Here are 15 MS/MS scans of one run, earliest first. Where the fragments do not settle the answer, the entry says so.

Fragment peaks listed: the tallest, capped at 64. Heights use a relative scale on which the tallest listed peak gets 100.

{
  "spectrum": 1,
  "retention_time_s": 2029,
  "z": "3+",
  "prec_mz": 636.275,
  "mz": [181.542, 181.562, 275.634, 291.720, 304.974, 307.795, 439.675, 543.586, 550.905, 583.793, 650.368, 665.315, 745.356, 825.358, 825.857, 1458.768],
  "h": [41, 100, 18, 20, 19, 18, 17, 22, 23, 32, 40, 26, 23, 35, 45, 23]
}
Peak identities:
583.79: y10++
650.37: y6
665.32: y11++
745.36: y12++
825.36: y13++
825.86: y13++ M+1
Putative IDs: {"EQC[Carbamidomethyl]C[Carbamidomethyl]YNC[Carbamidomethyl]GK[Carbamidomethyl]PGHLAR": 0.40}

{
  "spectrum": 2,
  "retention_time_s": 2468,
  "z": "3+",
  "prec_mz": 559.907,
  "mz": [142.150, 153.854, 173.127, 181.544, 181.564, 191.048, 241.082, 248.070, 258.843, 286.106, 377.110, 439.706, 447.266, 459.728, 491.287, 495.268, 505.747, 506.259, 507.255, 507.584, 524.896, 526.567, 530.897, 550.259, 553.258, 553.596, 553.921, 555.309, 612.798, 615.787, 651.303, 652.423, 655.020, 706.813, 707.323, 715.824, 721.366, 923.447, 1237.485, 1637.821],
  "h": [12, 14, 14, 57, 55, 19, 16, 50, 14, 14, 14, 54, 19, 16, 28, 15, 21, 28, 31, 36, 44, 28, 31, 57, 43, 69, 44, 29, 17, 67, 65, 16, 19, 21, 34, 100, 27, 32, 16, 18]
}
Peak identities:
248.07: b2
377.11: b3
505.75: y8++
530.90: y13+++
615.79: y10++
651.30: y11++
706.81: y12-H2O++
715.82: y12++
923.45: y7
Putative IDs: {"SC[Carbamidomethyl]EAGYSPSYKEDK[Carbamidomethyl]": 0.15, "SC[Carbamidomethyl]EAGYSPSYK[Carbamidomethyl]EDK": 0.10, "SC[Carbamidomethyl]EAGYSPSYKE[Carbamidomethyl]DK": 0.05, "SC[Carbamidomethyl]EAGYSPSYKED[Carbamidomethyl]K": 0.05}
The site of the modification is ambiguous.

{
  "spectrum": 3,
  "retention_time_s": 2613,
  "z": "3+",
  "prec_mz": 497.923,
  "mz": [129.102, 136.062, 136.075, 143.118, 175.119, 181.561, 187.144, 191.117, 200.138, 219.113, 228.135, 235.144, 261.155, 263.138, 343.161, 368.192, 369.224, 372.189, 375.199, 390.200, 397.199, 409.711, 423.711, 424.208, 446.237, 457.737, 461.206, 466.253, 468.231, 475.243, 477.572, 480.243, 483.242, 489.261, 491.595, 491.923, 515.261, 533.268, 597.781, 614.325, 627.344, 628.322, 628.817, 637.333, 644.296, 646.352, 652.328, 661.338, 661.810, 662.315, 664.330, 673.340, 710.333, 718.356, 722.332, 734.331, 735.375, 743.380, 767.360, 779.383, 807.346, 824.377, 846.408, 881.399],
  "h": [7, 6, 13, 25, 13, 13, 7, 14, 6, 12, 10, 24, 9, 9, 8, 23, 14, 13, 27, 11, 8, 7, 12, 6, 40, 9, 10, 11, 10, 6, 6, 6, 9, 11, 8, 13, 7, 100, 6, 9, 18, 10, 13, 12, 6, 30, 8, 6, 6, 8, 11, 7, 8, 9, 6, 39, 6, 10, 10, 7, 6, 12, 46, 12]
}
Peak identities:
175.12: y1
191.12: a2
219.11: b2
372.19: internal K[Carbamidomethyl]GE
375.20: y3
423.71: b8++
446.24: y4
480.24: b9++
491.92: p-H2O+++
515.26: b5-NH3
533.27: y5
628.32: y12-H2O++
628.82: y12-NH3++
637.33: y12++
644.30: b6-NH3
646.35: y6
661.34: b6
664.33: y13-NH3++
718.36: b7
846.41: b8
Putative IDs: {"FAAK[Carbamidomethyl]GEGQLSAAER": 0.45, "FAAKGE[Carbamidomethyl]GQLSAAER": 0.25}
The site of the modification is ambiguous.

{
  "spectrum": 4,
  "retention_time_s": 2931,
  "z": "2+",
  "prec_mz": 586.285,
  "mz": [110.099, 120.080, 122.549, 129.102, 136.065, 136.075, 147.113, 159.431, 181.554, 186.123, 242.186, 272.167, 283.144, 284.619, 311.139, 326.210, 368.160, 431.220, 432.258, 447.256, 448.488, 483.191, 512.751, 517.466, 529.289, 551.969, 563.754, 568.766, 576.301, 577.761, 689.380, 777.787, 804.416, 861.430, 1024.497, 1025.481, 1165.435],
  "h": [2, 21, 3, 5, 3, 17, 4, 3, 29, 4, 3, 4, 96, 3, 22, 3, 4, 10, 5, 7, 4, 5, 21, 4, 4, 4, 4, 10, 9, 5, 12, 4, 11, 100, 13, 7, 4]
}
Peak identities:
120.08: immonium F
129.10: y1-H2O
136.08: immonium Y
147.11: y1
283.14: a2
311.14: b2
368.16: b3
431.22: y7++
447.26: y3
483.19: b4
512.75: y8++
576.30: y4
689.38: y5
804.42: y6
861.43: y7
1024.50: y8
Putative IDs: {"FYGDLEK[Carbamidomethyl]DK": 0.50, "FYGDLEKD[Carbamidomethyl]K": 0.25}
The site of the modification is ambiguous.

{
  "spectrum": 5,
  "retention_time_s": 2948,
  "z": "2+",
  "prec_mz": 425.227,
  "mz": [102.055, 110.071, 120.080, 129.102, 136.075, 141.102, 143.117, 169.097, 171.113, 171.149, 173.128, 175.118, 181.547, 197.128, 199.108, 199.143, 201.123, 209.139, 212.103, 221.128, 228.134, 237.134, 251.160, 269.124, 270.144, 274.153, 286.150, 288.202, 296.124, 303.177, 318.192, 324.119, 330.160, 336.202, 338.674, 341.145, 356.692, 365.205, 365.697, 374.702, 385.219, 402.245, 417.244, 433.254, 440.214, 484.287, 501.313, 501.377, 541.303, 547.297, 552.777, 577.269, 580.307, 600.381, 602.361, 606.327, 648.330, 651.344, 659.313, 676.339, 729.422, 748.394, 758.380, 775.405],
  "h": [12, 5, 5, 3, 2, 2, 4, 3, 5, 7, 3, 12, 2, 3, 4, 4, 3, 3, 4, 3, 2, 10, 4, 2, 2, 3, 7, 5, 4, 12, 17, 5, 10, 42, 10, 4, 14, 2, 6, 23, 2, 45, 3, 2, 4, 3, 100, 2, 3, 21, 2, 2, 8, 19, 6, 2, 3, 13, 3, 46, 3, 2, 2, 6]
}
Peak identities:
102.06: immonium E
136.08: immonium Y
171.11: a2
175.12: y1
199.11: b2
270.14: b3
288.20: y2
365.70: y6-H2O++
374.70: y6++
417.24: y3
580.31: y4
651.34: y5
748.39: y6
Putative IDs: {"TPAYEIR": 0.90}
Molecular formula: C38H60N10O12
Calculated mass: 848.4392 Da
Bonds covered: 6 of 6
Specificity: one end was not made by the enzyme

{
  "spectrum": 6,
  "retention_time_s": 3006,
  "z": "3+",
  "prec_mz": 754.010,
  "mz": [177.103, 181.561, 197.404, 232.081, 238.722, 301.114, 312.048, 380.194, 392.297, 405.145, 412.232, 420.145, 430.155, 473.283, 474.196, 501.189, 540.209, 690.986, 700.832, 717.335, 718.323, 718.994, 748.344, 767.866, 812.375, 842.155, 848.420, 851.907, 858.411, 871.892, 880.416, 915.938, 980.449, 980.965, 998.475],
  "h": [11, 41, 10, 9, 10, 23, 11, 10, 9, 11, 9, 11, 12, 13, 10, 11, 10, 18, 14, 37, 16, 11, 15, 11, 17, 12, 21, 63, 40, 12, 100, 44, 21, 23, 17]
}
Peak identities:
301.11: b3
430.16: b4
501.19: b5
540.21: b6-H2O
717.34: y13++
748.34: p-NH3+++
767.87: y14++
848.42: y17-CH4SO++
851.91: y16++
871.89: y17-NH3++
880.42: y17++
915.94: y18++
980.45: y19++
Putative IDs: {"N[Deamidated]GQEAGPATPTSTTSHM[Oxidation]LASER": 0.80}

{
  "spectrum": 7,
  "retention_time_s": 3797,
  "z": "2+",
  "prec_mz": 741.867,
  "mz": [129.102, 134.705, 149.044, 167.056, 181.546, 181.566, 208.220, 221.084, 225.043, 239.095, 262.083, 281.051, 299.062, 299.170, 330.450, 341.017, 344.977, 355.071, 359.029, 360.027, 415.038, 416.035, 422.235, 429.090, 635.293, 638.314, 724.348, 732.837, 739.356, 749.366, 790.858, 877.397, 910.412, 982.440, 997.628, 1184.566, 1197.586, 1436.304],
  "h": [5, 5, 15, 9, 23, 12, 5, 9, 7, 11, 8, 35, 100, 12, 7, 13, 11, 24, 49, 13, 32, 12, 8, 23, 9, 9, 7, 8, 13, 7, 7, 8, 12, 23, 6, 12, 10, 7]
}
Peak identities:
129.10: y1-H2O
299.17: b3
422.24: y3
638.31: y5
739.36: y6
1184.57: y10
Putative IDs: {"GIQAQM[Oxidation]VTTDFQK": 0.85}
Molecular formula: C63H103N17O22S
Calculated mass: 1481.7184 Da
Bonds covered: 4 of 12
Specificity: one end was not made by the enzyme

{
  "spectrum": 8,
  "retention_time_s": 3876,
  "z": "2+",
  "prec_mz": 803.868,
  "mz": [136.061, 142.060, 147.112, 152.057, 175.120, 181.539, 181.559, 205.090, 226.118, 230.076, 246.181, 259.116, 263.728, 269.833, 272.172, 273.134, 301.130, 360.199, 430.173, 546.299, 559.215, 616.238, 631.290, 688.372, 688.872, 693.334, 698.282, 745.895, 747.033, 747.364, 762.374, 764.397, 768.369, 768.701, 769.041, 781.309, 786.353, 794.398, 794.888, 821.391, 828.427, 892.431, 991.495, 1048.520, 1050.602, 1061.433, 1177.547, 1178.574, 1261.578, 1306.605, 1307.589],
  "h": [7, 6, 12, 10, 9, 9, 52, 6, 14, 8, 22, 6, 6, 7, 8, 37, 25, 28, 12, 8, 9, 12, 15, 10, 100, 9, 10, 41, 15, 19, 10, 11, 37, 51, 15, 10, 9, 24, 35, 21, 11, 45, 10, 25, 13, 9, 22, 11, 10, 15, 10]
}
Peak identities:
175.12: y1
273.13: a2
301.13: b2
360.20: y3
430.17: b3
546.30: y5
559.22: b4
616.24: b5
693.33: y6
821.39: y7
828.43: y8-CH4SO
892.43: y8
991.50: y9
1048.52: y10
1061.43: b9
1306.61: y12
Putative IDs: {"[Carbamidomethyl]-GWEEGVAQM[Oxidation]SVGQR": 0.70}

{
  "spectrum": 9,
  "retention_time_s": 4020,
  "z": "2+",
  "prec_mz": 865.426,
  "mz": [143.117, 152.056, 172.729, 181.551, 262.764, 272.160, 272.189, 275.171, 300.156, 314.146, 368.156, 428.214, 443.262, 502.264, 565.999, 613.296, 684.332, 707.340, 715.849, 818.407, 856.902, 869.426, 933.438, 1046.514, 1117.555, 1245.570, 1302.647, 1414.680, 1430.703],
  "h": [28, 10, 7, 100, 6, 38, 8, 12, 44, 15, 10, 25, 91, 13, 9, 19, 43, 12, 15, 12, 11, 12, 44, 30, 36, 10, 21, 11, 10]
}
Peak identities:
143.12: a1
272.16: a2
275.17: y2
300.16: b2
314.15: internal QGQ
428.21: b3
443.26: y4
613.30: b5
684.33: b6
707.34: y13-NH3++
715.85: y13++
818.41: y7
856.90: p-NH3++
933.44: y8
1046.51: y9
1117.56: y10
1302.65: y12
1430.70: y13
Putative IDs: {"[Carbamidomethyl]-LEQGQAIDDLM[Oxidation]PAQK": 0.60, "LE[Carbamidomethyl]QGQAIDDLM[Oxidation]PAQK": 0.10}
The site of the modification is ambiguous.

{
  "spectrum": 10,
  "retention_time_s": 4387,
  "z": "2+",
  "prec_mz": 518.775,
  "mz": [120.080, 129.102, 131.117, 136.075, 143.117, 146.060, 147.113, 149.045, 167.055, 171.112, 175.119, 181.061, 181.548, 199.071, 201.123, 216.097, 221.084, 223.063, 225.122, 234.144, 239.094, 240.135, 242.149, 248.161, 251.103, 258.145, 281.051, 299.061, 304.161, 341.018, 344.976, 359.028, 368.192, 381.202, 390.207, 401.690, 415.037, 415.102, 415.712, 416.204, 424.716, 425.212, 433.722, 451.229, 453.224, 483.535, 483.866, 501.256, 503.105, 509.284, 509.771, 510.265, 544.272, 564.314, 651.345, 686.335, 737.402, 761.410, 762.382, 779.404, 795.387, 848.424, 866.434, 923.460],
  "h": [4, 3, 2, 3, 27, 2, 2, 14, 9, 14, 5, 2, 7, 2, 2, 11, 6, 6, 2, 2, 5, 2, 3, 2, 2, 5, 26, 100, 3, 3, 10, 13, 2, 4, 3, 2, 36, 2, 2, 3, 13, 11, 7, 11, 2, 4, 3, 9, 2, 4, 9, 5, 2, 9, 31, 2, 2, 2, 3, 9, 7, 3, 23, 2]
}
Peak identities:
120.08: immonium F
143.12: a2
171.11: b2
175.12: y1
240.14: b3-H2O
258.15: b3
304.16: y2
368.19: b4-H2O
381.20: y6-H2O++
390.21: y6++
424.72: y7-H2O++
425.21: y7-NH3++
433.72: y7++
451.23: y3
509.77: p-H2O++
510.27: p-NH3++
564.31: y4
651.35: y5
762.38: y6-NH3
779.40: y6
848.42: y7-H2O
866.43: y7
Putative IDs: {"GLSQSLFER": 0.99}
Molecular formula: C45H73N13O15
Calculated mass: 1035.5349 Da
Bonds covered: 7 of 8
Specificity: one end was not made by the enzyme

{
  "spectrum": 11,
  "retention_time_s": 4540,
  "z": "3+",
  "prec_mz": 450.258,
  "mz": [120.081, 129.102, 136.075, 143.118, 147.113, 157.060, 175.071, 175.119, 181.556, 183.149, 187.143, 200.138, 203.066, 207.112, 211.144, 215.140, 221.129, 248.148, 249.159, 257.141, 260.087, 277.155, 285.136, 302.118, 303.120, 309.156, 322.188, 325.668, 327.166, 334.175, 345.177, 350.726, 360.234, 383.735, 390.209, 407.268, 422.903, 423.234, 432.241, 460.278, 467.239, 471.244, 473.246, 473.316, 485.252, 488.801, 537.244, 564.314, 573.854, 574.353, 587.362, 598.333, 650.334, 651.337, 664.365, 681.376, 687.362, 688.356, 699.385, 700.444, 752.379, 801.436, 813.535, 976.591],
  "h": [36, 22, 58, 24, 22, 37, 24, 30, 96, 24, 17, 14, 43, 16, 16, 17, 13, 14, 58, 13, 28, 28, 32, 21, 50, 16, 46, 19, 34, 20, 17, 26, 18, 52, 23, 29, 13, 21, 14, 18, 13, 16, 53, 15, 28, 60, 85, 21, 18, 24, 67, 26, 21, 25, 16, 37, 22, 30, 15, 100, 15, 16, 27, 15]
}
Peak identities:
136.08: immonium Y
175.07: a2
175.12: y1
203.07: b2
260.09: b3
334.18: internal GIY
350.73: y5++
360.23: y2
407.27: y6++
473.32: y3
488.80: y7++
573.85: y9++
574.35: y9++ M+1
587.36: y4
700.44: y5
813.54: y6
976.59: y7
Putative IDs: {"SDGIYIINLK[Carbamidomethyl]R": 0.90}
Molecular formula: C60H101N17O18
Calculated mass: 1347.7510 Da
Bonds covered: 9 of 10

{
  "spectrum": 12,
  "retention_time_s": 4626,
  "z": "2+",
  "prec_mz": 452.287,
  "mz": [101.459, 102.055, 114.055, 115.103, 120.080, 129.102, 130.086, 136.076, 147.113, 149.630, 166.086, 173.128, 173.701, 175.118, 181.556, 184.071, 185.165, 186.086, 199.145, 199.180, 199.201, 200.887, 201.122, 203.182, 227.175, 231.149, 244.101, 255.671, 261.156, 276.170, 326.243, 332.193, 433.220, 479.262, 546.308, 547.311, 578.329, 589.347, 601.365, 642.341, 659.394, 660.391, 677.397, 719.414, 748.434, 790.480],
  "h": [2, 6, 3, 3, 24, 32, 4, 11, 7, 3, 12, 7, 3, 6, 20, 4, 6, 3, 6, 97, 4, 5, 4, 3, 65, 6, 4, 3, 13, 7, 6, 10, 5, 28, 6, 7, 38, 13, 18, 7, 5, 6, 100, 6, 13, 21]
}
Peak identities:
120.08: immonium F
129.10: y1-H2O
130.09: y1-NH3
147.11: y1
186.09: internal AN
199.15: internal VV
199.18: a2
227.18: b2
261.16: y2
326.24: b3
332.19: y3
479.26: y4
578.33: y5
677.40: y6
790.48: y7
Putative IDs: {"ILVVFANK": 0.99}
Molecular formula: C44H74N10O10
Calculated mass: 902.5589 Da
Bonds covered: 7 of 7
Specificity: one end was not made by the enzyme

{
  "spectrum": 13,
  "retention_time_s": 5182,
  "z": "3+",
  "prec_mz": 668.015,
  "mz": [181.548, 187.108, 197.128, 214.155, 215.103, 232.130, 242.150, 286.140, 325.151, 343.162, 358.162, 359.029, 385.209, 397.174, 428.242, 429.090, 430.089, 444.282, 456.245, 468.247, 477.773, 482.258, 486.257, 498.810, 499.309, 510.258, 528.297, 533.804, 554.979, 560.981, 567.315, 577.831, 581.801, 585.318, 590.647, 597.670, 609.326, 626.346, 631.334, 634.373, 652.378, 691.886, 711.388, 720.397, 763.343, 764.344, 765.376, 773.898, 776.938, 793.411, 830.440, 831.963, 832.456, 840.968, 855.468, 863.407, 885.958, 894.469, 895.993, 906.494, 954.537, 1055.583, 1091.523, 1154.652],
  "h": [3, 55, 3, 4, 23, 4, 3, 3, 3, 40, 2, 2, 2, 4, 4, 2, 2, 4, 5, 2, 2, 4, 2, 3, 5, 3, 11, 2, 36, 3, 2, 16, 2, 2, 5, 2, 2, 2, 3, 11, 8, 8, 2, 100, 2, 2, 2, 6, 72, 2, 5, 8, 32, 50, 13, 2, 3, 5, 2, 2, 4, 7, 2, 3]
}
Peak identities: none
Putative IDs: none found

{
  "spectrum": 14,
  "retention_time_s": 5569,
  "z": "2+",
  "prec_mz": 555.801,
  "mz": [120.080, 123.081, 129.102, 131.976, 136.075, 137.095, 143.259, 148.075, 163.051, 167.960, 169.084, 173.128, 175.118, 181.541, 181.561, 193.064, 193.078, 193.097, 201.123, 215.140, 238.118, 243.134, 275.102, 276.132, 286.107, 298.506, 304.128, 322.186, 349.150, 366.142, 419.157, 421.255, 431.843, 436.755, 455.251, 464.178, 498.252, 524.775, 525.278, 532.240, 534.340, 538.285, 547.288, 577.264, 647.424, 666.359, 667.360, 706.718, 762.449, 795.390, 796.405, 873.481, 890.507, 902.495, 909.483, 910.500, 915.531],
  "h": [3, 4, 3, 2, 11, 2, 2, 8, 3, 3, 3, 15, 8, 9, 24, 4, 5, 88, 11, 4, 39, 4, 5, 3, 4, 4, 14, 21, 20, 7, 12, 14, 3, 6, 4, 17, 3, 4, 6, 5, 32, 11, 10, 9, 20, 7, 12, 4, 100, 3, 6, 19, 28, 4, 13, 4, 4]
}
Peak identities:
120.08: immonium F
136.08: immonium Y
175.12: y1
193.10: a1
322.19: y2
349.15: b2
421.26: y3
436.76: y7-H2O++
464.18: b3
534.34: y4
547.29: p-NH3++
577.26: b4
647.42: y5
762.45: y6
873.48: y7-NH3
890.51: y7
Putative IDs: {"[Carbamidomethyl]-YQDILVFR": 0.90}
Molecular formula: C52H79N13O14
Calculated mass: 1109.5869 Da
Bonds covered: 7 of 7

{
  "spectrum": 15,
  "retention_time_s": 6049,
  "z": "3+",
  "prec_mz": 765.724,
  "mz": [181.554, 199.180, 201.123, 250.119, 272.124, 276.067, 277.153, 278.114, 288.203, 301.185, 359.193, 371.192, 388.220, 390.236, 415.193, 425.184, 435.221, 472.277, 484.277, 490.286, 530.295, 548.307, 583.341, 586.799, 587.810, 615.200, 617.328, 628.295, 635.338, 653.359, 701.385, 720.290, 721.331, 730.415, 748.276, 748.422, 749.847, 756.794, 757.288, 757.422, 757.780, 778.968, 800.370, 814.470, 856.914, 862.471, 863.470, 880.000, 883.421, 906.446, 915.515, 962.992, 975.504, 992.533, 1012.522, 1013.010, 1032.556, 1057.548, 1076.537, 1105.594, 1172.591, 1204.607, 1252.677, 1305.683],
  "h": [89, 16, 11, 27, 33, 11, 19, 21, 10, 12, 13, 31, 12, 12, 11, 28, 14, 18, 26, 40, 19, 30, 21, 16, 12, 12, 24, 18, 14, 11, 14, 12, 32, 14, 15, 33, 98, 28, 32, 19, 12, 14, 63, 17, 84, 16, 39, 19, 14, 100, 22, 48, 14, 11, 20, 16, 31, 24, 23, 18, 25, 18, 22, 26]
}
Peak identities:
272.12: b3
371.19: b4
484.28: b5
583.34: b6
628.30: y11++
721.33: y12++
749.85: y13++
800.37: y14++
856.91: y15++
906.45: y16++
962.99: y17++
1012.52: y18++
Putative IDs: {"GDVVIVLTGWRP[Oxidation]GSGFTNTM[Oxidation]R": 0.30}

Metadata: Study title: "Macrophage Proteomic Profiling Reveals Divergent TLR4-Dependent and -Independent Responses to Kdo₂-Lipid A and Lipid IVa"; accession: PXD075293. Material from Mus musculus was analysed. Sample details: strain: immortalized bone-marrow-derived macrophages (iBMDM); material: cells; genotype: wild type; treatment: Pam3CSK4 priming then transfected Kdo2-lipid A (double stimulation); time: 6 h priming then 24 h transfection. The proteins had been digested by trypsin. MS instrument: LTQ Orbitrap Elite | fragmentation: HCD.